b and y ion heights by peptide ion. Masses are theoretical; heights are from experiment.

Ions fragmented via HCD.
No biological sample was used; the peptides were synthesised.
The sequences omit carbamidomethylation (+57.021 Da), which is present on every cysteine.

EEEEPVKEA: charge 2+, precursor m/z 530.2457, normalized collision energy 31
219.098 4 y2
259.092 58 b2
272.160 14 y5(2+)
347.193 67 y3
388.135 7 b3
446.261 3 y4
543.314 100 y5
672.356 14 y6
801.399 12 y7

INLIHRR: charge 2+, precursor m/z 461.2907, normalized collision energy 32
175.119 93 y1
228.134 100 b2
291.185 17 y4(2+)
331.220 8 y2
341.218 50 b3
347.727 33 y5(2+)
404.749 65 y6(2+)
454.302 2 b4
468.279 28 y3
581.363 15 y4
591.361 7 b5
694.447 11 y5
747.462 28 b6
808.490 9 y6

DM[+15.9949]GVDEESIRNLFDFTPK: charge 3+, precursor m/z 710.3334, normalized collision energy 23
244.166 5 y2
263.070 25 b2
320.091 7 b3
419.159 11 b4
492.282 5 y4
534.186 2 b5
569.306 2 y9(2+)
607.309 2 y5
625.848 2 y10(2+)
631.770 2 b11(2+)
669.364 5 y11(2+)
688.312 4 b12(2+)
733.886 7 y12(2+)
754.377 7 y6
798.407 9 y13(2+)
819.359 2 b14(2+)
855.920 56 y14(2+)
905.455 11 y15(2+)
933.965 100 y16(2+)

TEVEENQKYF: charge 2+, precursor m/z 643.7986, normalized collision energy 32
166.086 12 y1
231.098 100 b2
329.150 12 y2
330.166 12 b3
457.245 15 y3
459.209 5 b4
585.303 3 y4
588.251 2 b5
699.346 6 y5
702.294 2 b6
828.389 9 y6
830.353 5 b7
957.431 14 y7
958.448 6 b8
1056.500 15 y8
1121.511 3 b9